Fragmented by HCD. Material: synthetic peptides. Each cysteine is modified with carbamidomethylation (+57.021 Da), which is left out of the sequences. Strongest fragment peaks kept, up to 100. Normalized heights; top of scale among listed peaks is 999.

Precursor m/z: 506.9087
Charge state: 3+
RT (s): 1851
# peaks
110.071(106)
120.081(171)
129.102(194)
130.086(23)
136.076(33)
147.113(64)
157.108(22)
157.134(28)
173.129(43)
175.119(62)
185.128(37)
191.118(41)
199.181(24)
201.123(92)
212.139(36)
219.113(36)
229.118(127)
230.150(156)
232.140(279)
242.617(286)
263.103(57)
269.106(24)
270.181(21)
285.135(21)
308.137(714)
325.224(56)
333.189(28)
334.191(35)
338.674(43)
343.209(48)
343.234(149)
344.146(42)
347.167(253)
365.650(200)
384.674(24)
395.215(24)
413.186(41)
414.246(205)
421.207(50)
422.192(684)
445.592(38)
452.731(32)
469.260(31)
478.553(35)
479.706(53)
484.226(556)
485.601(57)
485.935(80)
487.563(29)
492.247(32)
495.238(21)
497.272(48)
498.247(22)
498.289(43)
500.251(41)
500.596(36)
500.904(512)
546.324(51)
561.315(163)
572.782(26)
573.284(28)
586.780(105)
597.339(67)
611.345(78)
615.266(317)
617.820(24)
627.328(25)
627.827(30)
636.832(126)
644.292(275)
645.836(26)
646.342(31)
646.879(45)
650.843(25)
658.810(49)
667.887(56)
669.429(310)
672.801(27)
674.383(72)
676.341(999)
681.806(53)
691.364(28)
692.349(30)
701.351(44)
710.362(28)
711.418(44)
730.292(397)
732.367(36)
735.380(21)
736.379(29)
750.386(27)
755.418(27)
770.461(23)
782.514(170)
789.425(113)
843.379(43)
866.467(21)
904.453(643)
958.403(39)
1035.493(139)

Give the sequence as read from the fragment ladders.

Precursor neutral mass is 1517.704 Da (m/z 506.9087, charge state 3+).

Reading from the C-terminal end, the y series starts at water plus a proton (19.018):
y1 175.119: +156.101 = R
y2 232.140: +57.021 = G
y3 347.167: +115.027 = D
y4 484.226: +137.059 = H
y5 615.266: +131.040 = M
y6 730.292: +115.026 = D
y7 843.379: +113.087 = L/I
y8 958.403: +115.024 = D
Mass difference, last y ion to MH+: 560.31 = an unresolved gap

Stepping through the b ions from the N-terminus, beginning from a proton (1.007):
b? 343.209: +342.202 = an unresolved gap
b? 414.246: +71.037 = A
b? 561.315: +147.069 = F
b? 676.341: +115.026 = D
b? 789.425: +113.084 = L/I
b? 904.453: +115.028 = D
b? 1035.493: +131.040 = M

From these steps alone: [342.202]AFDLDMHDGR. L = Leu or Ile.

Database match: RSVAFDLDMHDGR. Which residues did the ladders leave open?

RSV accounts for the 342.202 gap (calc. 342.202).
Its calculated mass is 1517.705 Da, and the precursor gives 1517.704.

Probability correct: 0.99
Fragment matches: imm H (110.071), imm F (120.081), y1-H2O (157.108), y1 (175.119), internal AF-CO (191.118), internal DL-CO (201.123), internal AF (219.113), internal DL (229.118), y2 (232.140), y4 2+ (242.617), internal FD (263.103), internal MH (269.106), y5 2+ (308.137), b6 2+ (338.674), b3 (343.209), internal DLD (344.146), y3 (347.167), y6 2+ (365.650), b7 2+ (395.215), y7-H2O 2+ (413.186), b4 (414.246), y7 2+ (422.192), b8 2+ (452.731), y8 2+ (479.706), y4 (484.226), parent-H2O 3+ (500.904), b5 (561.315), b10 2+ (586.780), y5 (615.266), b11 2+ (644.292), b12 2+ (672.801), b6 (676.341), y12 2+ (681.806), y6 (730.292), b7 (789.425), y7 (843.379), b8 (904.453), y8 (958.403), b9 (1035.493)